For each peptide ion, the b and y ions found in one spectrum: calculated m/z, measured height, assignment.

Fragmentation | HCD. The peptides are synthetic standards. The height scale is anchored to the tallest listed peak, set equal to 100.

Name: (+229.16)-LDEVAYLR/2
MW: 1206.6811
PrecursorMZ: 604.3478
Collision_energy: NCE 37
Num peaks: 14
175.119 100 y(1)
288.203 7 y(2)
343.254 19 b(1)
451.266 7 y(3)
458.281 47 b(2)
522.303 6 y(4)
587.324 34 b(3)
621.372 29 y(5)
686.392 34 b(4)
750.414 47 y(6)
757.429 88 b(5)
865.441 29 y(7)
920.493 62 b(6)
1033.577 19 b(7)

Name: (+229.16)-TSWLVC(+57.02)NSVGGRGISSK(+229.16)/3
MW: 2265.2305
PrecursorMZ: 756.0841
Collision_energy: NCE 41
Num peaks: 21
331.218 54 b(1)
332.216 8 y(4) 2+
376.276 54 y(1)
418.250 59 b(2)
463.308 42 y(2)
495.798 8 y(8) 2+
550.340 56 y(3)
604.329 81 b(3)
645.870 7 y(11) 2+
663.424 10 y(4)
717.413 100 b(4)
720.445 37 y(5)
725.885 15 y(12) 2+
773.904 8 b(12) 2+
775.420 17 y(13) 2+
816.482 63 b(5)
831.962 14 y(14) 2+
968.517 14 y(16) 2+
976.512 12 b(6)
1290.733 12 y(11)
1450.763 7 y(12)

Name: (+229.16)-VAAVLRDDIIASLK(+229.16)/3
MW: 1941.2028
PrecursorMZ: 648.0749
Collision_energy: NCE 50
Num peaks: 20
329.239 38 b(1)
376.276 38 y(1)
400.276 47 b(2)
420.287 4 b(6) 2+
471.313 100 b(3)
477.800 10 b(7) 2+
489.360 14 y(2)
535.314 40 b(8) 2+
570.381 79 b(4)
576.392 20 y(3)
591.856 4 b(9) 2+
647.429 21 y(4)
683.465 20 b(5)
683.916 2 b(11) 2+
760.513 8 y(5)
873.597 3 y(6)
954.593 2 b(7)
1069.620 12 b(8)
1103.651 2 y(8)
1182.704 2 b(9)

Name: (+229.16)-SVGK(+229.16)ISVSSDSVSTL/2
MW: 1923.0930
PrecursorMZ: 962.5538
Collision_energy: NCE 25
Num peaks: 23
233.150 4 y(2)
317.202 7 b(1)
320.182 3 y(3)
416.271 6 b(2)
473.292 1 b(3)
565.371 15 b(7) 2+
608.887 8 b(8) 2+
652.403 5 b(9) 2+
709.916 92 b(10) 2+
753.432 47 b(11) 2+
795.373 4 y(8)
802.967 100 b(12) 2+
830.550 5 b(4)
846.483 62 b(13) 2+
897.006 42 b(14) 2+
943.634 10 b(5)
981.474 1 y(10)
1030.666 3 b(6)
1129.734 7 b(7)
1216.767 2 b(8)
1418.826 2 b(10)
1508.837 1 y(13)
1604.926 2 b(12)

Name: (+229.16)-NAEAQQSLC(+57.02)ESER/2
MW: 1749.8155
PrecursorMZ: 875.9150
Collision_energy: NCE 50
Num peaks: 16
175.119 74 y(1)
304.162 8 y(2)
344.213 95 b(1)
391.194 21 y(3)
397.179 4 y(6) 2+
415.250 50 b(2)
520.236 5 y(4)
544.293 100 b(3)
615.330 40 b(4)
680.267 4 y(5)
743.389 23 b(5)
793.351 2 y(6)
871.447 5 b(6)
880.383 2 y(7)
958.479 2 b(7)
1207.537 1 y(10)

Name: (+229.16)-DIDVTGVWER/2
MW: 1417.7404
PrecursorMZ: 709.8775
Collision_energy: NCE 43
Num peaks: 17
175.119 88 y(1)
304.162 9 y(2)
345.197 74 b(1)
458.281 15 b(2)
490.241 10 y(3)
573.308 100 b(3)
589.309 5 y(4)
646.331 11 y(5)
672.377 23 b(4)
747.378 14 y(6)
773.424 18 b(5)
830.446 64 b(6)
846.447 57 y(7)
929.514 20 b(7)
961.474 13 y(8)
1074.558 27 y(9)
1115.593 2 b(8)